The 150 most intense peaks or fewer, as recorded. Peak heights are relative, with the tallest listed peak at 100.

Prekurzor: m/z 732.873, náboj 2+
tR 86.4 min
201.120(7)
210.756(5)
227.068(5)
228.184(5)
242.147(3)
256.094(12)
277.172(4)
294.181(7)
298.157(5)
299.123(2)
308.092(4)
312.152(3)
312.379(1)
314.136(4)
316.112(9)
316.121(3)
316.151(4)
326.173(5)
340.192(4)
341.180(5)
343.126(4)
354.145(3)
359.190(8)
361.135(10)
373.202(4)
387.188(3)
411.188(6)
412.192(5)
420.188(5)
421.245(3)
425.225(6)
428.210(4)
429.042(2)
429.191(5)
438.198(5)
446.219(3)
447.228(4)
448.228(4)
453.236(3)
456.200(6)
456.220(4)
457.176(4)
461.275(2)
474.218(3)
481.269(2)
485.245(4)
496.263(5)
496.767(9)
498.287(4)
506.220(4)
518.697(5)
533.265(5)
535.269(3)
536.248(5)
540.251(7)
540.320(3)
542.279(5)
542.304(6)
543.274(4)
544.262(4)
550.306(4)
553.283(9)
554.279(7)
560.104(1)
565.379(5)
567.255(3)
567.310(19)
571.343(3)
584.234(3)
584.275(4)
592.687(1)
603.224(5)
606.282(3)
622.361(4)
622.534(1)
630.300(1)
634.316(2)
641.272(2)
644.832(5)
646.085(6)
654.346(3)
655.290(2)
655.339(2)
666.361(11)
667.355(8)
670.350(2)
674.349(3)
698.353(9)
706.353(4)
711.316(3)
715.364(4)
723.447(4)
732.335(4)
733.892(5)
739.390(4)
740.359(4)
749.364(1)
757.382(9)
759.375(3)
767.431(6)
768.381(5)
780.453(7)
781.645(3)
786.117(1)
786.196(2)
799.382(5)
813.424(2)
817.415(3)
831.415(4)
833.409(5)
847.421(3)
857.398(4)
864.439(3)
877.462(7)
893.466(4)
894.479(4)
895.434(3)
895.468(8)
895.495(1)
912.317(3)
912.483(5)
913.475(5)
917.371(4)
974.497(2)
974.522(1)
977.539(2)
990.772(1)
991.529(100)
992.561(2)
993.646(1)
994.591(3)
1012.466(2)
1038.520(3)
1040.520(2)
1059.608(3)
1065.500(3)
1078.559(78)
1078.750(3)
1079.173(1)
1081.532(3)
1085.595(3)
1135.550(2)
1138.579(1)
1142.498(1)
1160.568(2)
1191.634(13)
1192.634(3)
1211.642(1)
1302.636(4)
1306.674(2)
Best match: GTDLSPDLLQMFK - secure, 99%
Explained intensity: 44%; Cleavages seen: 9 of 12; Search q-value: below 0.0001; Neutral mass: 1463.731 Da; Stretches of unproven order: G1-T2, D7-L8, F12-K13
Annotation: y(2) = 294.181, y(3) = 425.225, y(4) = 553.283, y(5) = 666.361, y(7) = 894.479, y(8) = 991.529, y(8)(2+) = 496.263, y(9) = 1078.559, y(10) = 1191.634, y(11) = 1306.674, b(4) = 387.188, b(5) = 474.218, b(8) = 799.382, b(9) = 912.483, b(10) = 1040.520, y(4)-H2O = 535.269, y(4)-NH3 = 536.248, y(7)-NH3 = 877.462, y(8)-NH3 = 974.497, y(11)-H2O(2+) = 644.832, b(3)-H2O = 256.094, b(5)-H2O = 456.200, a(4) = 359.190, int LQ = 242.147, int DLS = 316.151, int PDL = 326.173, int PDLLQ = 567.310, int PDLLQM = 698.353, y(10) iso1 = 1192.634

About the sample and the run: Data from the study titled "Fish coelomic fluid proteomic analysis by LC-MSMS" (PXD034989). Protein digestion was performed with trypsin. The data come from timsTOF Pro.